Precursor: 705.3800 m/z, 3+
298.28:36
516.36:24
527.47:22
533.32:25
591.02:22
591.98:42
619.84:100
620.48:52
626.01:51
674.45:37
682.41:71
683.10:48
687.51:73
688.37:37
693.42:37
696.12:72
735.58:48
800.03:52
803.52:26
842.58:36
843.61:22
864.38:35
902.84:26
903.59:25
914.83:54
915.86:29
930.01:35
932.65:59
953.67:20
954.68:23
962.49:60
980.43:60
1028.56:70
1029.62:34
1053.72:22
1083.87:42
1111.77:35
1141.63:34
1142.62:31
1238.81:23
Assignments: 516.36 y4, 533.32 b11-18^2+, 591.98 b12^2+, 674.45 y6, 735.58 b7-18, 800.03 b16^2+, 803.52 y7, 930.01 b18^2+, 932.65 y8, 980.43 b19^2+
Possible identities:
  R[Label:13C(6)15N(4)]LFVIGGGDSAVEEGTFLTK[Label:13C(6)15N(2)] | 90%
Elemental formula: C82[13C]12H150N18[15N]6O30; Share of listed intensity explained: 25%; Backbone bonds with an ion: 6 of 19; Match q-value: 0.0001; Protein: Thioredoxin reductase (trxB, P66010); Protein positions: 146-165; Species: Staphylococcus aureus

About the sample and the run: Sample source (organism): Staphylococcus aureus subsp. aureus str. Newman. Sample conditions: strain: Newman; material: cells; medium: chemically defined medium without methionine; treatment: methionine addition after methionine deprivation; dose: 10 mM methionine. Proteins were cut into peptides with trypsin. Fragment masses are of low resolution, good to about 0.5 m/z.